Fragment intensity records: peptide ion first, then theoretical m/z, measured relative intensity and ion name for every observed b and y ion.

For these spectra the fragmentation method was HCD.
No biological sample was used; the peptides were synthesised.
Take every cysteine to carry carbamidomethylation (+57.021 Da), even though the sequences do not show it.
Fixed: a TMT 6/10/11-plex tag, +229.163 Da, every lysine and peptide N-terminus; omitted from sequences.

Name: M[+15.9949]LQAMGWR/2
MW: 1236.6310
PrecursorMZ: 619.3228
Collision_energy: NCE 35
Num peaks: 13
175.1190 100 y1
361.1983 10 y2
377.2056 16 b1
418.2197 13 y3
490.2897 6 b2
549.2602 13 y4
618.3483 16 b3
620.2973 22 y5
689.3854 18 b4
748.3559 35 y6
820.4258 10 b5
861.4399 60 y7
877.4473 17 b6

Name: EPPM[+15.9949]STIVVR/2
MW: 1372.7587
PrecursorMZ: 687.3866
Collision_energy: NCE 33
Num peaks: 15
175.1190 24 y1
274.1874 1 y2
359.2128 100 b1
373.2558 1 y3
456.2656 7 b2
459.7575 5 y8++
486.3398 3 y4
508.2839 26 y9++
587.3875 4 y5
674.4196 4 y6
888.4334 3 b6
1001.5175 2 b7
1015.5605 20 y9
1100.5859 1 b8
1199.6543 2 b9

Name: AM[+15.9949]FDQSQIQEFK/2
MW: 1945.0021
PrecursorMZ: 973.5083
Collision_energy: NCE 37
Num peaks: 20
301.2073 86 b1
376.2757 100 y1
448.2427 19 b2
523.3442 94 y2
595.3112 4 b3
652.3867 51 y3
710.3381 25 b4
780.4453 57 y4
838.3967 8 b5
893.5294 31 y5
925.4287 5 b6
1021.5880 16 y6
1053.4873 12 b7
1108.6200 21 y7
1166.5713 5 b8
1236.6786 22 y8
1294.6299 3 b9
1351.7056 8 y9
1423.6725 1 b10
1498.7739 6 y10

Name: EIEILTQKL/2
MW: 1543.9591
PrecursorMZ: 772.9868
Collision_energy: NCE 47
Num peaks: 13
359.2128 94 b1
472.2969 40 b2
489.3598 15 y2
601.3395 100 b3
617.4184 6 y3
714.4235 30 b4
718.4661 14 y4
827.5076 11 b5
831.5501 5 y5
928.5552 2 b6
944.6342 1 y6
1056.6139 1 b7
1073.6768 2 y7

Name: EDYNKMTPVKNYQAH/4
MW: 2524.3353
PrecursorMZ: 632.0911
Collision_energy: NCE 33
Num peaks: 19
156.0768 100 y1
227.1139 27 y2
355.1725 2 y3
359.2128 3 b1
474.2397 16 b2
518.2358 1 y4
554.8056 22 b5++
593.3325 3 y8++
620.3258 14 b6++
637.3031 3 b3
670.0428 20 b11+++
670.8497 16 b7++
684.7082 2 y13+++
724.3973 14 b12+++
751.3460 2 b4
767.0835 39 b13+++
768.9103 3 b9++
790.7626 26 b14+++
1185.6577 2 y8

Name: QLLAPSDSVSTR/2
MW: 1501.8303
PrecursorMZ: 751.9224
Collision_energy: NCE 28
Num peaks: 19
175.1190 16 y1
276.1666 4 y2
358.2288 68 b1
363.1987 3 y3
471.3128 59 b2
549.2991 100 y5
584.3969 66 b3
655.4340 82 b4
664.3260 3 y6
839.5188 3 b6
848.4108 62 y8
919.4479 47 y9
954.5458 44 b7
1032.5320 31 y10
1041.5778 4 b8
1140.6462 7 b9
1145.6161 32 y11
1227.6782 3 b10
1328.7260 3 b11

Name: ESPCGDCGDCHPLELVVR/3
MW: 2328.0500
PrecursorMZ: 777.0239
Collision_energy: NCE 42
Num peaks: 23
175.1190 54 y1
274.1874 10 y2
359.2128 44 b1
373.2558 9 y3
413.2633 2 y7++
446.2448 63 b2
486.3398 30 y4
543.2976 3 b3
615.3824 18 y5
703.3282 19 b4
728.4665 17 y6
752.7762 2 b11++
760.3497 8 b5
825.5193 100 y7
857.8447 1 b13++
875.3766 36 b6
962.5782 6 y8
1035.4073 3 b7
1092.4287 2 b8
1122.6088 4 y9
1207.4557 14 b9
1294.6572 2 y11
1367.4863 3 b10

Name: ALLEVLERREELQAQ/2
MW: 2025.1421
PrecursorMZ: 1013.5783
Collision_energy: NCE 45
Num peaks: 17
147.0764 10 y1
218.1135 6 y2
301.2073 100 b1
414.2914 64 b2
527.3754 32 b3
577.3608 2 b8++
655.4113 4 b9++
656.4180 58 b4
719.9326 2 b10++
750.3943 1 y12++
755.4865 30 b5
784.4539 3 b11++
868.5705 10 b6
873.4424 5 y7
997.6131 6 b7
1029.5436 3 y8
1153.7142 2 b8

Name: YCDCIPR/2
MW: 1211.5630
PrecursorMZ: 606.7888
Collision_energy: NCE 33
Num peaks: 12
175.1190 25 y1
272.1717 41 y2
385.2558 6 y3
393.2336 18 b1
545.2864 100 y4
553.2642 6 b2
660.3134 3 y5
668.2911 63 b3
820.3440 7 y6
828.3218 20 b4
941.4058 17 b5
1038.4586 3 b6